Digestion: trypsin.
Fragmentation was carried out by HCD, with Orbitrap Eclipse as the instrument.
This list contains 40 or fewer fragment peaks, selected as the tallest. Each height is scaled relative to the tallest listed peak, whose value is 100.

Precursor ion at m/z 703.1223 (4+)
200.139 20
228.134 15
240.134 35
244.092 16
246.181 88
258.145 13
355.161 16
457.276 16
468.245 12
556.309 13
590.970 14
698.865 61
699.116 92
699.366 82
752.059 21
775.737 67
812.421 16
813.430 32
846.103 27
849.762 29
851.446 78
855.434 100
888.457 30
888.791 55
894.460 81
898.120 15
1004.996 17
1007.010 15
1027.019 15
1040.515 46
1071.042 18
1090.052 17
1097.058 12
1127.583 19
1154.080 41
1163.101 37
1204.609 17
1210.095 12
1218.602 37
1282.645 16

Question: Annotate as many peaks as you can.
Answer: 246.181 [y2], 1040.515 [y9], 590.970 [y15+++], 1007.010 [y17++], 1071.042 [y18++], 1127.583 [y19++], 752.059 [y19+++], 1163.101 [y20++], 775.737 [y20+++], 813.430 [y21+++], 851.446 [y22+++], 894.460 [y23+++], 258.145 [b2], 556.309 [b5], 812.421 [b21+++], 1282.645 [b22++], 855.434 [b22+++], 888.457 [b23+++], 240.134 [b2-H2O], 355.161 [b3-NH3], 468.245 [b4-NH3], 698.865 [prec-NH3++++], 200.139 [int NI-CO], 228.134 [int NI], 244.092 [int EN], 699.116 [prec-NH3++++ isotope], 699.366 [prec-NH3++++ 2nd isotope], 888.791 [b23+++ isotope]

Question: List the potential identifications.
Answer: {"KENIALQLEAAFRERAMNVYSEVK": "99%"}